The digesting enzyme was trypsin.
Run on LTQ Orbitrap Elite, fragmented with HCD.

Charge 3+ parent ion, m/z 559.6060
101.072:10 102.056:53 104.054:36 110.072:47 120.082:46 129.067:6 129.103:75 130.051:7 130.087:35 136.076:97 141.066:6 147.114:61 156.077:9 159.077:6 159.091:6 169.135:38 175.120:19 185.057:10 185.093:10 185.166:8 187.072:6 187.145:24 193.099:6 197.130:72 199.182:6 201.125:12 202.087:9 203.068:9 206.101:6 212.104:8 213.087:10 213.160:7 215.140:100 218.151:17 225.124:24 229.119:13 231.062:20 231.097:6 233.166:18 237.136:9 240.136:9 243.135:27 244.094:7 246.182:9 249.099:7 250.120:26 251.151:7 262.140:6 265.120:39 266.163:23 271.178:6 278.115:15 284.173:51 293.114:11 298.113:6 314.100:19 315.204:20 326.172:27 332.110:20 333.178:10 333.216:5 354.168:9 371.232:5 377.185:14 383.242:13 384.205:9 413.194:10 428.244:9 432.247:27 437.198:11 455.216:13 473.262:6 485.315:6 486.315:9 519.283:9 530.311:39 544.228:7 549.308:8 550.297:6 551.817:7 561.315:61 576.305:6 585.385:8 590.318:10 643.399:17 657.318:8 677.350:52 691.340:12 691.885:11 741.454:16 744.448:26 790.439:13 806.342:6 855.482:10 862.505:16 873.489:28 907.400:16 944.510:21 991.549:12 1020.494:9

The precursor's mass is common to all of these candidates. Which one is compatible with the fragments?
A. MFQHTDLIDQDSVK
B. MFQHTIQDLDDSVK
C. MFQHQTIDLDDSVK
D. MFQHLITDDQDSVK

Result: D, MFQHLITDDQDSVK.

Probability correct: 0.99
Fragment assignments:
  101.072 Imm-Q
  104.054 Imm-M
  110.072 Imm-H
  120.082 Imm-F
  129.103 y1-H2O
  130.087 y1-NH3
  147.114 y1
  246.182 y2
  315.204 y3-H2O
  333.216 y3
  377.185 b6-NH3^2+
  544.228 b4
  576.305 y5
  657.318 b5
  691.340 y12-NH3^2+
  806.342 y7
  907.400 y8
  1020.494 y9